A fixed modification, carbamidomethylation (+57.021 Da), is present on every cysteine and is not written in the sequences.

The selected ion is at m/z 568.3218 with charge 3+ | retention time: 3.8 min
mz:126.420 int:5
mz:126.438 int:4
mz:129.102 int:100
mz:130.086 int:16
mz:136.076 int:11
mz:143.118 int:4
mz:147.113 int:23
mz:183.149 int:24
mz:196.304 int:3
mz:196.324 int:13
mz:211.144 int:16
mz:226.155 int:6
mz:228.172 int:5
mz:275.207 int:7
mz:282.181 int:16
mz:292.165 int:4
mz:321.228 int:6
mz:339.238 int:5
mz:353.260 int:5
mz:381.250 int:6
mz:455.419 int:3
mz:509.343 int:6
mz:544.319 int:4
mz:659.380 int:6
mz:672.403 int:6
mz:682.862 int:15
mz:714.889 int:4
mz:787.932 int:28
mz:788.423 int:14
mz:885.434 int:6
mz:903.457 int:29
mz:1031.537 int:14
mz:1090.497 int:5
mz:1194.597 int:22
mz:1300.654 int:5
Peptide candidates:
- KPIAVYKDENGNVKK, probability 99%
Modifications: none
Elemental formula: C76H127N21O23
Precursor mass error: +1.3 ppm
Bonds covered: 10 of 14
Protein match: Rieske domain-containing protein (SMACR_07575, A0A8S8ZZE5)
Position in protein: 566-580
What each peak is: 129.102 y1-H2O | 130.086 y1-NH3 | 136.076 immonium Y | 147.113 y1 | 183.149 internal PI-CO | 211.144 internal PI | 226.155 b2 | 228.172 internal VK | 275.207 y2 | 282.181 internal PIA | 292.165 internal YK | 321.228 b3-H2O | 339.238 b3 | 381.250 internal PIAV | 509.343 b5 | 659.380 y6 | 672.403 b6 | 682.862 y12++ | 714.889 b13++ | 787.932 y14++ | 788.423 y7 | 885.434 y8-H2O | 903.457 y8 | 1031.537 y9 | 1194.597 y10

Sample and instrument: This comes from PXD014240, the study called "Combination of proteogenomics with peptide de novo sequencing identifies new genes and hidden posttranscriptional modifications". The sample originates from Sordaria macrospora. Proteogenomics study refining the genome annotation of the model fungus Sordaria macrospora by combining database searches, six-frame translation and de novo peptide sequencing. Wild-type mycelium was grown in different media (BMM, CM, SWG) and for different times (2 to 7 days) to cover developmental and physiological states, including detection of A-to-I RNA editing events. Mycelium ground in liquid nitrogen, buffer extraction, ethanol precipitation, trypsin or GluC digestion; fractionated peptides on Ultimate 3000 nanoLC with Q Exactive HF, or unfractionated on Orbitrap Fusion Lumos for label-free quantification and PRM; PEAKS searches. Experimental condition: strain: R19027 (wild type); genotype: wild type; genome: PRJNA391581; material: mycelium; time: 7 days; medium: BMM liquid medium; method: trypsin digestion, pH 8. Proteolysis: trypsin.